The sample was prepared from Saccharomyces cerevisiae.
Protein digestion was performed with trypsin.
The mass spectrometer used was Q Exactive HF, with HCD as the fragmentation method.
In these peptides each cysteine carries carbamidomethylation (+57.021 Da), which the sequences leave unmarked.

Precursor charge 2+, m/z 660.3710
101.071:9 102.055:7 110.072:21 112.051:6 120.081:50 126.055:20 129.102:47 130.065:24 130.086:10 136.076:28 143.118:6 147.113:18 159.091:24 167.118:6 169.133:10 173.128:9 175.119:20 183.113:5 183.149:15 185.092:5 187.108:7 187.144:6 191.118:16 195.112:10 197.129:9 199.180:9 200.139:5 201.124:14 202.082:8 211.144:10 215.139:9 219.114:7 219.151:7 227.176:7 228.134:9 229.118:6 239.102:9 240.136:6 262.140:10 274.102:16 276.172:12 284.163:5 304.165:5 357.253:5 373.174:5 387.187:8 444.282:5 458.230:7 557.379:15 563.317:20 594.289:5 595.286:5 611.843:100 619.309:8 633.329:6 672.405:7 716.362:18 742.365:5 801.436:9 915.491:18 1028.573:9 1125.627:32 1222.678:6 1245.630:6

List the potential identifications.
PPPLNEDGLIVR
Assignment confidence: 99%

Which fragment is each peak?
E immonium 102.055 | a(2) 167.118 | y(1) 175.119 | b(2) 195.112 | y(5) 557.379 | y(10)(2+) 563.317 | y(11)(2+) 611.843 | y(6) 672.405 | y(8) 915.491 | y(9) 1028.573 | y(10) 1125.627 | y(11) 1222.678

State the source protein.
Protein transport protein SEC24 (SEC24, P40482), residues 219 to 230.

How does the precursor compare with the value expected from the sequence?
m/z (calc) = 660.3695; error = +2.2 ppm.

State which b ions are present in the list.
b2.

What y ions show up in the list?
y1, y5, y6, y8, y9, y10 and y11.